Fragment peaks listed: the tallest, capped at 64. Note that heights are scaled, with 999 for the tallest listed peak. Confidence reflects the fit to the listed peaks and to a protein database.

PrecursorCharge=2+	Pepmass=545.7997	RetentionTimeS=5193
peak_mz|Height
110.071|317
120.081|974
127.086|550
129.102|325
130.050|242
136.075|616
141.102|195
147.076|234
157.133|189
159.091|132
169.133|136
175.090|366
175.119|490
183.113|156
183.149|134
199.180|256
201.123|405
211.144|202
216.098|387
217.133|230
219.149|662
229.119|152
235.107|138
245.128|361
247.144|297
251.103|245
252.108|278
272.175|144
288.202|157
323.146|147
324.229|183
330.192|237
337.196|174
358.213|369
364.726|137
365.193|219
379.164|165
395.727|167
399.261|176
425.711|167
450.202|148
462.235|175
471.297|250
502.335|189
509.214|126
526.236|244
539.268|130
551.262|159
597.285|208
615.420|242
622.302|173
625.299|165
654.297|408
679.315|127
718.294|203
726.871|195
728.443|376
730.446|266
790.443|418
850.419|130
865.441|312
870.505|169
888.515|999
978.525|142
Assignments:
m/z 175.119: y1
m/z 288.202: y2
m/z 502.335: y4
m/z 615.420: y5
m/z 730.446: y6
m/z 888.515: y8
m/z 870.505: y8-H2O
m/z 175.090: a2
Proposed sequence: AMGTDLLTIR 99%
Elemental formula: C46H83N13O15S | Calculated monoisotopic mass: 1089.5852 Da | Precursor error: -0.4 ppm | Bond coverage: 6 of 9 | Protein's organism: Mycobacterium tuberculosis

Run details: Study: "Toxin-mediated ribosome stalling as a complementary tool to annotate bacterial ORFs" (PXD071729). Sample: Mycobacterium tuberculosis H37Rv. Digestion: trypsin. Spectra were acquired on Orbitrap Eclipse.